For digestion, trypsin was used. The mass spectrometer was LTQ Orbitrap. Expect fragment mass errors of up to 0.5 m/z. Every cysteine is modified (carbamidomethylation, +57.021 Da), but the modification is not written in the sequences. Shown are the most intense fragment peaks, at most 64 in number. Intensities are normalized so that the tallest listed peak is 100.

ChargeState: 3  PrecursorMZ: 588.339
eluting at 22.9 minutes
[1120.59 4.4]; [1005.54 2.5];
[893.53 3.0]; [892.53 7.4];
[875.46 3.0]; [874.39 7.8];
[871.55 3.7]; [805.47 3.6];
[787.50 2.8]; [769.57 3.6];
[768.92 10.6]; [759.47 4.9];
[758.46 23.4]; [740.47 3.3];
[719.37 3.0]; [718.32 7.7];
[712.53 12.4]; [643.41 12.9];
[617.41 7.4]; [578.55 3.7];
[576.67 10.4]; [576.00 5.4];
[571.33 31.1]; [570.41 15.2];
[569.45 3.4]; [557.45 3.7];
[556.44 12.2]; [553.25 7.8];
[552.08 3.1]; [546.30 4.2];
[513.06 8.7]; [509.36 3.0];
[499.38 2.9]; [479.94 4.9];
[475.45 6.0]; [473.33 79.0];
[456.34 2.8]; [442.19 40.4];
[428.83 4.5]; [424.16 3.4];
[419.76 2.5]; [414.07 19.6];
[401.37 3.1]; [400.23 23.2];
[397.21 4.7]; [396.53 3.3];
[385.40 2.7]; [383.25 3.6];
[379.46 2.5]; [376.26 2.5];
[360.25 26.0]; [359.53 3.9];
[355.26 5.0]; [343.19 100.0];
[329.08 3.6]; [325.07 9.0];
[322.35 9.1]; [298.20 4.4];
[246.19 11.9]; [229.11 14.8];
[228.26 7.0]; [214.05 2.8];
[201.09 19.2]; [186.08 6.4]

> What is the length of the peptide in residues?
Peptide length = 16 residues.

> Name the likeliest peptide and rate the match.
RLIYATSSLDSGVPKR - 99%

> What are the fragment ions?
758.46 is y7, 400.23 is y3, 643.41 is y6, 556.44 is y5, 322.35 is y6 2+, 617.41 is b5, 892.53 is b8, 355.26 is a3, 759.47 is y7 isotope, 479.94 is y9 2+, 1120.59 is b10, 546.30 is b4, 871.55 is y8, 557.45 is y5 isotope, 805.47 is b7, 740.47 is y7-H2O, 401.37 is y3 isotope, 893.53 is b8 isotope, 499.38 is y4, 787.50 is b7-H2O, 1005.54 is b9